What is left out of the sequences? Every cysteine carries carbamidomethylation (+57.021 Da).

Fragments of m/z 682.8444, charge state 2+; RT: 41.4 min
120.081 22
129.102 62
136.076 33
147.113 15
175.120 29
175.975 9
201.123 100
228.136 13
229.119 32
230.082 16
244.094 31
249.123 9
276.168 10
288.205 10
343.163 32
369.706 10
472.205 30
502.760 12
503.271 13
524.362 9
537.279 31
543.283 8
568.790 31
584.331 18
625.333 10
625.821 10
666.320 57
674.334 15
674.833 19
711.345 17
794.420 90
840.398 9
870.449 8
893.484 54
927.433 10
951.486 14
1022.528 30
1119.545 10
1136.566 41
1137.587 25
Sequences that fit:
#1 NLDEVKENFTR [confident]
Modified residues: none
Chemical formula: C58H93N17O21
Calculated mass: 1363.6732 Da
Matched intensity: 63%
Bond coverage: 9 of 10
Neutral mass: 1363.674 Da
Order not shown by the fragments: N8-F9
Peak identities:
ion	m/z
imm(F)	120.081
y1	175.120
LD-28 internal	201.123
b2	228.136
LD internal	229.119
EN internal	244.094
FT internal	249.123
y2	276.168
b3	343.163
b4	472.205
y8-18^2+	502.760
y4	537.279
y10^2+	625.821
y5	666.320
prec-17^2+	674.334
prec-17^2+ M+1	674.833
y6	794.420
y7	893.484
y8	1022.528
y9-18	1119.545

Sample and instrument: Protein cleavage by trypsin. The instrument was Q Exactive HF.